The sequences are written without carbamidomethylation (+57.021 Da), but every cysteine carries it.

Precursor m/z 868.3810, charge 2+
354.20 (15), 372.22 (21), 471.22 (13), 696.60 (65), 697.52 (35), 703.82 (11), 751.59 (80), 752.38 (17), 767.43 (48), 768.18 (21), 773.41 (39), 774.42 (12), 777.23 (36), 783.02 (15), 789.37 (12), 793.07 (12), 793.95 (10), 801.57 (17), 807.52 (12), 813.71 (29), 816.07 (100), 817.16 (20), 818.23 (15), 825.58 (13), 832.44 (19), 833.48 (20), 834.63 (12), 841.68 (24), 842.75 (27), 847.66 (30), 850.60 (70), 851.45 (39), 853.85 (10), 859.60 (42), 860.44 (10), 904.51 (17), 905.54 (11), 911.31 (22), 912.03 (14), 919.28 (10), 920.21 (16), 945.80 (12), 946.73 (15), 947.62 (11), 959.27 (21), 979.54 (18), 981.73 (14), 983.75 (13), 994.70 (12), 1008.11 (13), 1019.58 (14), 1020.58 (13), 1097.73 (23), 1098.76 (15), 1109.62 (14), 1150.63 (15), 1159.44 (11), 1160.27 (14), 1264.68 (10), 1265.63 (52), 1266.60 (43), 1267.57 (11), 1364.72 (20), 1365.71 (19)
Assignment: SFHVDMDNCWGIVR, secure
Mods: only the fixed ones
Chemical formula: C75H110N22O22S2
Calculated monoisotopic mass: 1734.7606 Da
Precursor error: -7.6 ppm
Explained intensity: 26%
Cleavages seen: 6 of 13
Protein match: Eukaryotic translation initiation factor 3 subunit 7 (CHLRE_05g242300v5, A0A2K3DSI2)
Observed mass: 1734.747 Da
Stretches of unproven order: S1-F2, N8-R14
Peak assignments: 751.59 y12²⁺ | 1265.63 y10 | 1266.60 y10 13C | 859.60 parent-H2O²⁺ | 372.22 b3 | 1364.72 y11 | 832.44 b7 | 1365.71 y11 13C | 904.51 y7 | 1150.63 y9 | 354.20 b3-H2O | 1019.58 y8 | 471.22 b4 | 905.54 y7 13C

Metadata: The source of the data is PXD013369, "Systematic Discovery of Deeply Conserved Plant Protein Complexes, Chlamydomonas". Taxon: Chlamydomonas reinhardtii. Experimental condition: run type: fraction series; strain: UTEX 2337 (cell wall-less); material: whole cells; extract: nuclear extract (CelLytic PN kit); method: size exclusion fractionation (BioSep-SEC-s4000), Orbitrap Fusion; fraction: 34. The sample was digested using trypsin. Fragment tolerance: 0.5 m/z.